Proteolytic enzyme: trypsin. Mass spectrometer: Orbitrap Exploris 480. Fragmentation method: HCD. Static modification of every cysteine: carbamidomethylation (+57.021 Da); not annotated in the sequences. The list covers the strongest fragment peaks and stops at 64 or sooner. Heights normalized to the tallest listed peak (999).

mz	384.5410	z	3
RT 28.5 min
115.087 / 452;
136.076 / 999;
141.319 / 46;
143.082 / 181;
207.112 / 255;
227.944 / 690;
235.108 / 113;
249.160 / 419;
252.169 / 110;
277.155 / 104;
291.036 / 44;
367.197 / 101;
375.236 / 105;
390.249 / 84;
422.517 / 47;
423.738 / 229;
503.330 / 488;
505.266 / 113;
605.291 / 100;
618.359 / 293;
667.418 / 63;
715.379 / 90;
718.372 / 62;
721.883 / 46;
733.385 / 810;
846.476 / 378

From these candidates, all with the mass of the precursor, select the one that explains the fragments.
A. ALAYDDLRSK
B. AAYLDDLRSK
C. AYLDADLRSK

Candidate B, AAYLDDLRSK. b and y ion matches: 6 for A, 10 for B and 5 for C.

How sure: 99%
Peak annotations: 390.249 -> y(3), 503.330 -> y(4), 252.169 -> y(4)^2, 618.359 -> y(5), 733.385 -> y(6), 367.197 -> y(6)^2, 846.476 -> y(7), 423.738 -> y(7)^2, 505.266 -> y(8)^2, 143.082 -> b(2), 715.379 -> y(6)-18, 115.087 -> a(2), 207.112 -> int(AY-28), 235.108 -> int(AY), 249.160 -> int(YL-28), 277.155 -> int(YL), 136.076 -> imm(Y)